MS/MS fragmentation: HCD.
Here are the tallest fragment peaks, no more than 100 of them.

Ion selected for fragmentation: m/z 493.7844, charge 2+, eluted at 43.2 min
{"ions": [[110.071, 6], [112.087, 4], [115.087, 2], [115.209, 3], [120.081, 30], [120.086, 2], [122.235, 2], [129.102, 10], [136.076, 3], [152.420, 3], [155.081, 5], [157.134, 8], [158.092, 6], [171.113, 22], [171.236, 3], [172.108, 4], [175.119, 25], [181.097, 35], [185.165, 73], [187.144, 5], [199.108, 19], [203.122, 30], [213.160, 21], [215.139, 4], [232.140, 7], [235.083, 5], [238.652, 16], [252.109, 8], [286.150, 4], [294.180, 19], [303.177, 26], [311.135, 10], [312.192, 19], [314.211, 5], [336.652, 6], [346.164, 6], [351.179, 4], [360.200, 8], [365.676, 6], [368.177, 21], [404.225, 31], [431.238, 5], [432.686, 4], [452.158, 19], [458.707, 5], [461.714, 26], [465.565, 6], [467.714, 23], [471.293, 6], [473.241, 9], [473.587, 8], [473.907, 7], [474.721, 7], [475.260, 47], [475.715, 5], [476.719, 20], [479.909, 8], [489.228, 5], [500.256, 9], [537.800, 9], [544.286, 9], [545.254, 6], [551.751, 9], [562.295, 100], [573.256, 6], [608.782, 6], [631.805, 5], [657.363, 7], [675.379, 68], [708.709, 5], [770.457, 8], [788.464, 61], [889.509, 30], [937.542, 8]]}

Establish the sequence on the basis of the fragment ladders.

Neutral mass 985.554 Da (precursor m/z 493.7844, 2+).

The y series goes from the C-terminus, and its starting value is water plus a proton (19.018):
y1 175.119: +156.101 = R
y2 232.140: +57.021 = G
y3 303.177: +71.037 = A
y4 404.225: +101.048 = T
y5 475.260: +71.035 = A
y6 562.295: +87.035 = S
y7 675.379: +113.084 = L/I
y8 788.464: +113.085 = L/I
y9 889.509: +101.045 = T
Difference between MH+ and the last y ion: 97.05 = P

Series: b; read from: N-terminus; start: a proton (1.007):
b2 199.108: +198.101 = a gap that fits P + T (order open)
b3 312.192: +113.084 = L/I

The matching sequence is PTLLSATAGR, which has a calculated mass of 985.556 Da. These steps cannot tell L from I.

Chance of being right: 99%
Annotation:
  112.087 imm. R-NH3
  158.092 y1-NH3
  171.113 a2
  175.119 y1
  181.097 b2-H2O
  187.144 int TL-CO
  199.108 b2
  215.139 int TL
  232.140 y2
  286.150 y3-NH3
  294.180 b3-H2O
  303.177 y3
  312.192 b3
  404.225 y4
  475.260 y5
  544.286 y6-H2O
  562.295 y6
  657.363 y7-H2O
  675.379 y7
  770.457 y8-H2O
  788.464 y8
  889.509 y9